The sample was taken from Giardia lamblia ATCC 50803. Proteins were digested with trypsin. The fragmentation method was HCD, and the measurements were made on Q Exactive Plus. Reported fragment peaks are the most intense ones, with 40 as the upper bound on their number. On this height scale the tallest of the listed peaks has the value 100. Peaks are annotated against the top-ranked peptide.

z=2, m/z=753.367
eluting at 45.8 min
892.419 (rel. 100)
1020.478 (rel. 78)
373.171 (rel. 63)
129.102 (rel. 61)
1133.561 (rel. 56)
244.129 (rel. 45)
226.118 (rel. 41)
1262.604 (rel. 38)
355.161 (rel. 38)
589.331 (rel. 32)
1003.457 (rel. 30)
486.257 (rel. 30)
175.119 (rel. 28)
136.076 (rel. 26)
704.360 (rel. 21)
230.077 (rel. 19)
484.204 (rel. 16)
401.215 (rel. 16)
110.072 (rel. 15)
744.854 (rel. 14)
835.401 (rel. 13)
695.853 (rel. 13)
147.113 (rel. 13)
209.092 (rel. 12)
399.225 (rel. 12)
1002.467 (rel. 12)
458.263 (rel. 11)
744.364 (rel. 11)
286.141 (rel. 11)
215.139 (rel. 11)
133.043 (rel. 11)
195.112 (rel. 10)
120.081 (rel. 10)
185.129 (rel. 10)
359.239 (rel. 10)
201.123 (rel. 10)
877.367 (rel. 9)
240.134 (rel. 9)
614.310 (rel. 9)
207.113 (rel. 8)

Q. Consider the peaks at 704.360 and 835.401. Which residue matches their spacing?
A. The distance between the peaks is 131.041, which fits the residue mass of methionine (M), 131.040.

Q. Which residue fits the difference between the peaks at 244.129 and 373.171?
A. The gap equals 129.042 and corresponds to glutamate (E), which has a residue mass of 129.043.

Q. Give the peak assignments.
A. 175.12 [y1]; 359.24 [y3]; 589.33 [y5]; 704.36 [y6]; 835.40 [y7]; 892.42 [y8]; 1020.48 [y9]; 1133.56 [y10]; 1262.60 [y11]; 695.85 [y12++]; 244.13 [b2]; 373.17 [b3]; 486.26 [b4]; 614.31 [b5]; 1002.47 [y9-H2O]; 1003.46 [y9-NH3]; 226.12 [b2-H2O]; 355.16 [b3-H2O]; 458.26 [a4]; 744.36 [parent-H2O++]; 744.85 [parent-NH3++]; 185.13 [int LA]

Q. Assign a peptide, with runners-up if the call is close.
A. DKEIQGMDTELAR
Estimated confidence: 99%

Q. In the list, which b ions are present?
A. b2, b3, b4 and b5.

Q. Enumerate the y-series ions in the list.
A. y1, y3, y5, y6, y7, y8, y9, y10, y11 and y12.

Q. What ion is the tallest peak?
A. That peak, m/z 892.419, is y8: the last 8 residues (GMDTELAR), charge 1+.